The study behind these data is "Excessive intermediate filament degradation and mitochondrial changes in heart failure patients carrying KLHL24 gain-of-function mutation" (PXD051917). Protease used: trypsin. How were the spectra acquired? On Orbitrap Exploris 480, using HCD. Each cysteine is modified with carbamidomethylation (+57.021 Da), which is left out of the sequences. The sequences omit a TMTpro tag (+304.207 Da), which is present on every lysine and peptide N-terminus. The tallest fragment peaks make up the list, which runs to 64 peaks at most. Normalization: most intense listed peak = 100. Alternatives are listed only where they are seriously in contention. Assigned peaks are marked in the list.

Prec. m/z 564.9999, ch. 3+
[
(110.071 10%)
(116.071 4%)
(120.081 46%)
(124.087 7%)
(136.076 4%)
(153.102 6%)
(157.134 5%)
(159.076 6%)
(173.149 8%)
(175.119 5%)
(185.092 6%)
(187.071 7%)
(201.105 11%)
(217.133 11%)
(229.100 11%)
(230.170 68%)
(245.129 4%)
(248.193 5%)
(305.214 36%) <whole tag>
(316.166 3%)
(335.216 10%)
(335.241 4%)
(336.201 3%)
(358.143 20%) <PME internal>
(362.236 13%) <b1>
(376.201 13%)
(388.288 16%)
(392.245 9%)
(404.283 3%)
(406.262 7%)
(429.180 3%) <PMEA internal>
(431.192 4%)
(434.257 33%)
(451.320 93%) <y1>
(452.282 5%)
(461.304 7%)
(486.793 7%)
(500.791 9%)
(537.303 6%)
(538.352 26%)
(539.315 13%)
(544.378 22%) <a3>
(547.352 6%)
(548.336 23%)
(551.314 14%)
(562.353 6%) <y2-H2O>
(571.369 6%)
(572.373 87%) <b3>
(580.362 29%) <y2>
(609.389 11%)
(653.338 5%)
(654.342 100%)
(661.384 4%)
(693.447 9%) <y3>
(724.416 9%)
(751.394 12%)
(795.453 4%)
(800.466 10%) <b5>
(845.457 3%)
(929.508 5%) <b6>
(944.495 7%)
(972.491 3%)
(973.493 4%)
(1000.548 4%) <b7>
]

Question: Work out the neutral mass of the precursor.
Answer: The neutral mass is 1691.978 Da, from (m/z − 1.00728) × 3.

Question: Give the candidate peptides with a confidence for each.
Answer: GPLPMEAIEK
P(correct): 99%

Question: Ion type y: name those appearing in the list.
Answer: y1, y2 and y3.

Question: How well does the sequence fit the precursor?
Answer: The deviation from the calculated m/z of 564.9999 is +0.1 ppm.

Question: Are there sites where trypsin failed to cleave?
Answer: Zero missed sites.

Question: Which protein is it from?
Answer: Coiled-coil and C2 domain-containing protein 1A (CC2D1A, Q6P1N0), residues 66 to 75.